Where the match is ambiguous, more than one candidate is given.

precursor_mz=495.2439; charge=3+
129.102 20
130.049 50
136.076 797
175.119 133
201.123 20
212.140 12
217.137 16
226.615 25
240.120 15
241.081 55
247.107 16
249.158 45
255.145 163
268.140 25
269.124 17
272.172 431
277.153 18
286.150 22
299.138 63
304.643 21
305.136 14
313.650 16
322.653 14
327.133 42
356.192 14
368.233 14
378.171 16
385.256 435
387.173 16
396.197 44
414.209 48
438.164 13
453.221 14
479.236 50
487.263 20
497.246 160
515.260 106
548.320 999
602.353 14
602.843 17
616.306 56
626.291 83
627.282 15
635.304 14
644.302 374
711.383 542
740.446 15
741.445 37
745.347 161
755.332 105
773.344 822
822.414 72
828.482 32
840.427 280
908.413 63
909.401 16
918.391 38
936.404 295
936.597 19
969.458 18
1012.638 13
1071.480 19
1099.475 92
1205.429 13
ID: ERQTEEYYLPR - confident, 99%
Mods: none
Formula: C65H98N18O22
Calculated mass: 1482.7103 Da
Mass error: -0.3 ppm
Intensity explained: 93%
Bond coverage: 9 of 10
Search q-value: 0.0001
Measured neutral mass: 1482.710 Da
Stretches of unproven order: E1-R2
Annotation:
129.102 20 ?
130.049 50 ?
136.076 797 imm(Y)
175.119 133 y1
201.123 20 ?
212.140 12 ?
217.137 16 ?
226.615 25 ?
240.120 15 ?
241.081 55 ?
247.107 16 ?
249.158 45 int. YL-CO
255.145 163 y2-NH3
268.140 25 b2-H2O
269.124 17 b2-NH3
272.172 431 y2
277.153 18 int. YL
286.150 22 b2
299.138 63 int. YY-CO
304.643 21 ?
305.136 14 ?
313.650 16 b5-H2O++
322.653 14 b5++
327.133 42 int. YY
356.192 14 y5++
368.233 14 y3-NH3
378.171 16 b6-H2O++
385.256 435 y3
387.173 16 b6++
396.197 44 b3-H2O
414.209 48 b3
438.164 13 ?
453.221 14 ?
479.236 50 ?
487.263 20 a4
497.246 160 b4-H2O
515.260 106 b4
548.320 999 y4
602.353 14 ?
602.843 17 ?
616.306 56 a5
626.291 83 b5-H2O
627.282 15 b5-NH3
635.304 14 ?
644.302 374 b5
711.383 542 y5
740.446 15 ?
741.445 37 ?
745.347 161 a6
755.332 105 b6-H2O
773.344 822 b6
822.414 72 y6-H2O
828.482 32 ?
840.427 280 y6
908.413 63 a7
909.401 16 ?
918.391 38 b7-H2O
936.404 295 b7
936.597 19 ?
969.458 18 y7
1012.638 13 ?
1071.480 19 a8
1099.475 92 b8
1205.429 13 ?

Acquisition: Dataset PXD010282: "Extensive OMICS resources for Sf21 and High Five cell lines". Species listed for the study: Spodoptera frugiperda and Trichoplusia ni. The sample: strain: High Five; material: cells; extract: tryptic peptides, high pH reversed-phase prefractionated; method: MaxQuant Andromeda peak list, HCD FTMS. Proteolysis: trypsin. Charge deconvolution was applied to those fragments whose charge was readable.